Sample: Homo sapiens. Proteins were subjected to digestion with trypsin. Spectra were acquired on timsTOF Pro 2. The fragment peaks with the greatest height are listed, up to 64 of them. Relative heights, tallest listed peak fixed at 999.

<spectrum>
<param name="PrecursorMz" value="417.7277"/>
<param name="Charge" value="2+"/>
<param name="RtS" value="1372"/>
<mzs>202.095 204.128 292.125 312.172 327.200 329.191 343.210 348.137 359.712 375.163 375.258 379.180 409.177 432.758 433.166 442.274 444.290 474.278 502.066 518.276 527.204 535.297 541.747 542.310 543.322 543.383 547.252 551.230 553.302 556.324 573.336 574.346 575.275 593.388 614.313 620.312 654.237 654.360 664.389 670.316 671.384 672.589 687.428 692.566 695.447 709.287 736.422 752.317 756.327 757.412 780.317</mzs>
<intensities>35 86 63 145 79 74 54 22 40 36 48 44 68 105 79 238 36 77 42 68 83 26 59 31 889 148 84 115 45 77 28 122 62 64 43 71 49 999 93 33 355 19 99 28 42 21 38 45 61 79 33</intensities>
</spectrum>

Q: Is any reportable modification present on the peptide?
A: No, none.

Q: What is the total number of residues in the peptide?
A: It has 7 residues.

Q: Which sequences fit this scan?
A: YQTLPGR - high, 95%

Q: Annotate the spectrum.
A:
y3: 329.191
y4: 442.274
y5: 543.322
y6: 671.384
b2: 292.125
b3-H2O: 375.163

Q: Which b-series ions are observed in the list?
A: b2.

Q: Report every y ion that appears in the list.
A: y3, y4, y5 and y6.

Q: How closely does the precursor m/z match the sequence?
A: Theoretical m/z 417.7271; mass error +1.6 ppm.